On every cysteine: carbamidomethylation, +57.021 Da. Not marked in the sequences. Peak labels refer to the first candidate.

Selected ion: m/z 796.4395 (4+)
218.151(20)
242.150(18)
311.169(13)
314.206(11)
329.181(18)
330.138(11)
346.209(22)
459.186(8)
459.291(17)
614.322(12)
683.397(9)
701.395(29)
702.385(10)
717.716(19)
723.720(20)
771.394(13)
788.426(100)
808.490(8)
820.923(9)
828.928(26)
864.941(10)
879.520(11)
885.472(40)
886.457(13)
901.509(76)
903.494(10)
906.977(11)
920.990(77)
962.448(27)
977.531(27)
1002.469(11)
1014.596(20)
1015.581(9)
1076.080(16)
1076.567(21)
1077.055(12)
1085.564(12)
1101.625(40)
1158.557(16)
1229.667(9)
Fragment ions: 218.151: y2 +AK, 346.209: y3 +Q, 459.291: y4 +I, 701.395: y6 +NQ, 788.426: y7 +S, 901.509: y8 +I, 1014.596: y9 +L, 1101.625: y10 +S, 314.206: b3 +SLI, 962.448: b8, 828.928: b15++, 885.472: b16++ +L, 920.990: b17++ +A, 614.322: b17+++, 977.531: b18++ +L, 723.720: b20+++ +QS, 329.181: y3-NH3, 771.394: y7-NH3, 1076.080: b20-H2O++, 1076.567: b20-NH3++, 242.150: int. LQ, 330.138: int. SNQ, 1077.055: b20-NH3++ 13C
ID: SLIEDKEM(+15.99)PVKVEAALALQSLISNQIQAK
Match probability: 0.99
Modified residues: oxidation on M8 | Molecular formula: C139H240N36O46S | Calculated mass: 3181.7268 Da | Error: +0.7 ppm | Share of listed intensity explained: 78% | Cleavages seen: 14 of 28 | Precursor neutral mass: 3181.729 Da | Order not shown by the fragments: S1-I3, E4-M8, P9-A15, N24-Q25, A28-K29

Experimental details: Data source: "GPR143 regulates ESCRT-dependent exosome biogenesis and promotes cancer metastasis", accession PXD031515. Derived from Homo sapiens. What were the spectra measured on? Q Exactive.